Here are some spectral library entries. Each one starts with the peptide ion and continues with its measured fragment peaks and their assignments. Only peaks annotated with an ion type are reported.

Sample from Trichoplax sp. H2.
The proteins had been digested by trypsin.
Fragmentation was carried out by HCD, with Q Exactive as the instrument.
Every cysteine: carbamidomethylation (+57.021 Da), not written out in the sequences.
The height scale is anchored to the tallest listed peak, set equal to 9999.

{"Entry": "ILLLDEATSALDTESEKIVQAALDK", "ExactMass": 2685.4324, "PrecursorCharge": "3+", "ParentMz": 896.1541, "ms2": [[199.180, 8080, "a2"], [201.123, 294, "internal LD-28"], [217.081, 233, "internal DT"], [227.174, 9999, "b2"], [229.117, 682, "internal LD"], [245.075, 578, "internal DE"], [262.139, 963, "y2"], [316.113, 717, "internal DEA"], [340.258, 4111, "b3"], [342.201, 909, "internal LLD"], [358.158, 381, "internal LDE"], [375.222, 735, "y3"], [425.349, 366, "a4"], [429.199, 473, "internal LDEA"], [446.254, 735, "y4"], [453.342, 307, "b4"], [455.287, 432, "internal LLLD"], [471.243, 600, "internal LLDE"], [517.296, 737, "y5"], [645.357, 737, "y6"], [716.385, 377, "y13^2"], [744.424, 976, "y7"], [830.438, 674, "y15^2"], [857.504, 420, "y8"], [865.957, 684, "y16^2"], [909.476, 1457, "y17^2"], [959.997, 2230, "y18^2"], [985.597, 484, "y9"], [995.516, 1726, "y19^2"], [1051.028, 364, "y20-18^2"], [1060.036, 1329, "y20^2"], [1108.543, 424, "y21-18^2"], [1114.642, 237, "y10"], [1117.549, 3071, "y21^2"], [1165.585, 333, "y22-17^2"], [1174.092, 1916, "y22^2"], [1201.671, 550, "y11"], [1230.642, 1272, "y23^2"], [1330.725, 342, "y12"], [1431.762, 893, "y13"], [1546.790, 1136, "y14"], [1730.909, 235, "y16"]]}
Match confidence: firm

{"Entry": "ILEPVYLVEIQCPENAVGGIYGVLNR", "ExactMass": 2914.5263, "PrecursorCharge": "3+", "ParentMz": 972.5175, "ms2": [[201.122, 498, "internal VE-28"], [227.102, 1122, "internal EP"], [227.174, 2057, "b2"], [229.117, 494, "internal VE"], [242.148, 978, "internal IQ"], [243.132, 399, "internal LE"], [244.093, 415, "internal EN"], [289.161, 983, "y2"], [341.144, 1448, "internal PEN"], [356.217, 555, "b3"], [360.189, 1655, "internal PVY"], [387.132, 471, "internal CPE"], [402.243, 2491, "y3"], [412.182, 1227, "internal PENA"], [439.254, 459, "internal LEPV"], [473.272, 2124, "internal PVYL"], [552.338, 474, "b5"], [558.335, 2829, "y5"], [572.339, 1765, "internal PVYLV"], [701.385, 1372, "internal PVYLVE"], [715.398, 1266, "b6"], [721.396, 4123, "y6"], [729.884, 1102, "y14^2"], [809.904, 1045, "y15^2"], [828.480, 1568, "b7"], [834.480, 564, "y7"], [891.504, 2221, "y8"], [927.548, 1456, "b8"], [948.522, 9999, "y9"], [1047.586, 3066, "y10"], [1056.587, 1196, "b9"], [1118.630, 574, "y11"], [1169.673, 393, "b10"], [1232.669, 1170, "y12"], [1458.761, 2370, "y14"], [1618.787, 539, "y15"]]}
Match confidence: firm